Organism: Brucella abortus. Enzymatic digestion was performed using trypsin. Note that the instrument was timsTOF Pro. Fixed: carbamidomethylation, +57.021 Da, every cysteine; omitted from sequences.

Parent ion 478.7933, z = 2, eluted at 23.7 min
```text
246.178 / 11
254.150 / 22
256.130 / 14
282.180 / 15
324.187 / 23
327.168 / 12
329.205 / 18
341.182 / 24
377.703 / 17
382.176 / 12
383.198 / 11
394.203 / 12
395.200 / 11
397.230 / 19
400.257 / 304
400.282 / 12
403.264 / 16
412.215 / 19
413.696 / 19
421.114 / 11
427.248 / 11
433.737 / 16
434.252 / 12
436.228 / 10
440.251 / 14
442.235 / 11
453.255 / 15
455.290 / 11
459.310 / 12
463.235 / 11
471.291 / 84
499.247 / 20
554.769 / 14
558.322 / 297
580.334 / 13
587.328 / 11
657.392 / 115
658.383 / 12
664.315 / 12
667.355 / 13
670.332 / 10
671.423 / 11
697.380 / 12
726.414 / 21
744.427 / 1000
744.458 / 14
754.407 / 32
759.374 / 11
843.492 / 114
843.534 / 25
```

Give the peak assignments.
* 744.427 = y(8)
* 400.257 = y(4)
* 558.322 = y(6)
* 657.392 = y(7)
* 843.492 = y(9)
* 471.291 = y(5)
* 254.150 = internal PGV
* 726.414 = y(8)-H2O
* 329.205 = y(7)++
* 282.180 = b(3)-H2O
* 256.130 = internal SAP
* 246.178 = y(2)

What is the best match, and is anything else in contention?
LVSVSAPGVK [confident, 99%]

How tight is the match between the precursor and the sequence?
The computed m/z is 478.7924; the error is therefore +1.9 ppm.

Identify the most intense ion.
m/z 744.427 represents y(8), namely the last 8 residues (SVSAPGVK), charge 1+.

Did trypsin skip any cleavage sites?
It has none.

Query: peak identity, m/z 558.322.
m/z 558.322 is y(6): the last 6 residues (SAPGVK), charge 1+.